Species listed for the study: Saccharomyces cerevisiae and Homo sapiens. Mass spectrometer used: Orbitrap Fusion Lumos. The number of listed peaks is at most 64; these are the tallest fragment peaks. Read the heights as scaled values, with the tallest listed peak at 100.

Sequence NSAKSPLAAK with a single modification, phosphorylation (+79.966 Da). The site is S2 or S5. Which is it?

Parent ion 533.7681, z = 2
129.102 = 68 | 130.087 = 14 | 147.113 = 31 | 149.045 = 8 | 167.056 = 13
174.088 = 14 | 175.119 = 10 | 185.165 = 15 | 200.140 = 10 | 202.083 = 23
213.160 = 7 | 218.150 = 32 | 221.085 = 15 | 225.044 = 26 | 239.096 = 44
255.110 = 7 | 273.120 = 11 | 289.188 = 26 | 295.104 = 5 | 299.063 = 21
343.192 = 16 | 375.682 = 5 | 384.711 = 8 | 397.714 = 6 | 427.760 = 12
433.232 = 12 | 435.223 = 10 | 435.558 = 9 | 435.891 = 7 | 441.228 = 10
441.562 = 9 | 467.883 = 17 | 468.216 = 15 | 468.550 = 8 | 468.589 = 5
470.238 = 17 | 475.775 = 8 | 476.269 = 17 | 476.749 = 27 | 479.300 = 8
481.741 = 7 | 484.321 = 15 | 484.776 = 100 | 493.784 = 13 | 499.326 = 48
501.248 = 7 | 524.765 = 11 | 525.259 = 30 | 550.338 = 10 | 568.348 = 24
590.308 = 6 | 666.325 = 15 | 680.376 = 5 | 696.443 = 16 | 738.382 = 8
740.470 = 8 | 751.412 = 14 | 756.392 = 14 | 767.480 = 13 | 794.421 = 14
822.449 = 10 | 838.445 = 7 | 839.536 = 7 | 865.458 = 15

Putting the modification on S5 matches b2 at 202.083, y6 at 666.325 and y8 at 865.458; putting it on S2 does not. Position of the modification: S5. Written out: NSAKS[Phospho]PLAAK.

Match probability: 99%
Peaks accounted for: 129.102 (y1-H2O), 499.326 (y5), 218.150 (y2), 147.113 (y1), 525.259 (precursor-NH3++), 476.749 (y9++), 289.188 (y3), 568.348 (y6-H3PO4), 202.083 (b2), 470.238 (b5-H3PO4), 696.443 (y7-H3PO4), 666.325 (y6), 865.458 (y8), 130.087 (y1-NH3), 751.412 (b8-H3PO4), 174.088 (a2), 794.421 (y7), 767.480 (y8-H3PO4), 433.232 (y8++), 427.760 (y9-H3PO4++), 524.765 (precursor-H2O++), 273.120 (b3), 200.140 (y2-H2O), 822.449 (b9-H3PO4), 255.110 (b3-H2O), 397.714 (y7++), 680.376 (b7-H3PO4)